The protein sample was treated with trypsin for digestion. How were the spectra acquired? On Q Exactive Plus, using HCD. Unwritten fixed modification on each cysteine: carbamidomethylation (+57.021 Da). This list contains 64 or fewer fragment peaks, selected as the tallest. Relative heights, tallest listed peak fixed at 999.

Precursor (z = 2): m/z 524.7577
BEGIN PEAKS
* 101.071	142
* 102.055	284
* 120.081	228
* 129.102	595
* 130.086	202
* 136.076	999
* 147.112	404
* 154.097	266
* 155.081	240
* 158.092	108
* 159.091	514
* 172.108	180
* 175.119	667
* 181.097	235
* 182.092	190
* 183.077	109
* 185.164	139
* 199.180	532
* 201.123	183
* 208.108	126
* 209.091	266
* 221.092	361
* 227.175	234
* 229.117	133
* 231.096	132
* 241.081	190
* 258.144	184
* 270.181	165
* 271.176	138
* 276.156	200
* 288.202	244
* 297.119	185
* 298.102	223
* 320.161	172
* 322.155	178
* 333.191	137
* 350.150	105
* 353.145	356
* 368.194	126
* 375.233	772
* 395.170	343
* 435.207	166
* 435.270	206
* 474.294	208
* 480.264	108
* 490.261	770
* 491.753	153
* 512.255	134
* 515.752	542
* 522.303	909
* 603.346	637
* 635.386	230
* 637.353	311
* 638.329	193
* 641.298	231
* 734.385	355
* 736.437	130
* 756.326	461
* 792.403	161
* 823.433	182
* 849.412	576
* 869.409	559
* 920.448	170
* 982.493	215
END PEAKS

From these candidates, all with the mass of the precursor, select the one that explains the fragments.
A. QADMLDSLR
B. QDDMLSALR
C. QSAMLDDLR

Result: A, QADMLDSLR.

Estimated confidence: confident, 99%
Annotation: 101.071 a1 | 158.092 y1-NH3 | 172.108 a2 | 175.119 y1 | 182.092 b2-H2O | 183.077 b2-NH3 | 271.176 y2-NH3 | 288.202 y2 | 297.119 b3-H2O | 298.102 b3-NH3 | 375.233 y3 | 490.261 y4 | 515.752 p-H2O++ | 603.346 y5 | 734.385 y6 | 849.412 y7 | 920.448 y8